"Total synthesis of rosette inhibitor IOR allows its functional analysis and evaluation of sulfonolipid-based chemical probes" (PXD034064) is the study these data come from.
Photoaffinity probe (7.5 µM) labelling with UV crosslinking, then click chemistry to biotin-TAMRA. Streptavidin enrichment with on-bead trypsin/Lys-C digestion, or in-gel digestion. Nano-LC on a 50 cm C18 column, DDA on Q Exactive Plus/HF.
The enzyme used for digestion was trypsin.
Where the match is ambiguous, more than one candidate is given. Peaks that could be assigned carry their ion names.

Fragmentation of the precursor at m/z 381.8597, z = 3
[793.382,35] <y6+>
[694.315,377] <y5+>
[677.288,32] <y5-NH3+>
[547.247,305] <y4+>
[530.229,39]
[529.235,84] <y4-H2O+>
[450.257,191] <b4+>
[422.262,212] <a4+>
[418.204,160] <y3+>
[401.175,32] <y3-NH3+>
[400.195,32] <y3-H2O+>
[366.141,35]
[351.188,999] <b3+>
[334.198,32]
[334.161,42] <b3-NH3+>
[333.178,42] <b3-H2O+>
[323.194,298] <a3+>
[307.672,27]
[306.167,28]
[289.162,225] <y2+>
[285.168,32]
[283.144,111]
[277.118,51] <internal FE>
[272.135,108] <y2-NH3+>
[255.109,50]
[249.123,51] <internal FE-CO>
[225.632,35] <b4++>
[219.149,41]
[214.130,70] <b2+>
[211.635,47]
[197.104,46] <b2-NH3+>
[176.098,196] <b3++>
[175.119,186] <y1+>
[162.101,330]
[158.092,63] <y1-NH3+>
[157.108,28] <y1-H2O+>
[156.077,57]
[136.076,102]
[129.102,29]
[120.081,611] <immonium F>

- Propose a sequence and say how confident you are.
  RGHVFEENR
Match probability: 0.99
Runners-up: none

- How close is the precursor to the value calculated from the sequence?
  Calculated m/z: 381.8600; error: -0.7 ppm.

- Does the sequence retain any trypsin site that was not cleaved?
  1, namely after R1.

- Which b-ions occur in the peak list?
  b2, b3 and b4.